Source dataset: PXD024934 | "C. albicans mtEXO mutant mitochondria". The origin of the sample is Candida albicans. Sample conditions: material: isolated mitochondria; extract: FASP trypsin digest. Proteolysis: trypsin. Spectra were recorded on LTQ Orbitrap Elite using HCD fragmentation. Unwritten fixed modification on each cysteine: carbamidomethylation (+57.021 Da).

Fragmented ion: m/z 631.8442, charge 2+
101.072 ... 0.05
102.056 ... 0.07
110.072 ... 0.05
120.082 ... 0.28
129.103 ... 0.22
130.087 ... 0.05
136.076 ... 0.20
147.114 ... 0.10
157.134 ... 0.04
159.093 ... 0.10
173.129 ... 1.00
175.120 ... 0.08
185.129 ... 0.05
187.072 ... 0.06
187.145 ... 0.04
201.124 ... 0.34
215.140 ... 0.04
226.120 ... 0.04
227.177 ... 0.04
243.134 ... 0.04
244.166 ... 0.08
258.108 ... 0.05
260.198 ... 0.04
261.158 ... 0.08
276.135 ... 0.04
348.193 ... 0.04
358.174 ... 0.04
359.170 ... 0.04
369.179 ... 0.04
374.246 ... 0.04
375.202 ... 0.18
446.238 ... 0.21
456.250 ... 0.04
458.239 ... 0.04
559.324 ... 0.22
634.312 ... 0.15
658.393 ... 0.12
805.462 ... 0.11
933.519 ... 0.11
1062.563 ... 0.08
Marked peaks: 173.129 -> a2+ | 201.124 -> b2+ | 120.082 -> imm F | 559.324 -> y5+ | 129.103 -> y1-H2O+ | 446.238 -> y4+ | 375.202 -> y3+ | 658.393 -> y6+ | 805.462 -> y7+ | 933.519 -> y9+ | 147.114 -> y1+ | 261.158 -> y2+ | 1062.563 -> y10+ | 102.056 -> imm E | 187.072 -> internal EG | 185.129 -> internal LA | 130.087 -> y1-NH3+ | 258.108 -> internal EGA | 276.135 -> internal GAF | 243.134 -> internal LE | 215.140 -> internal LE-CO | 358.174 -> y3-NH3+ | 157.134 -> internal LA-CO | 369.179 -> b4-H2O+
Putative peptide: SLEGAFVLANNK (confidence 99%)
Mods: none
Mass error: +5.7 ppm
Bonds covered: 9 of 11
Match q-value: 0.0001
Observed mass: 1261.674 Da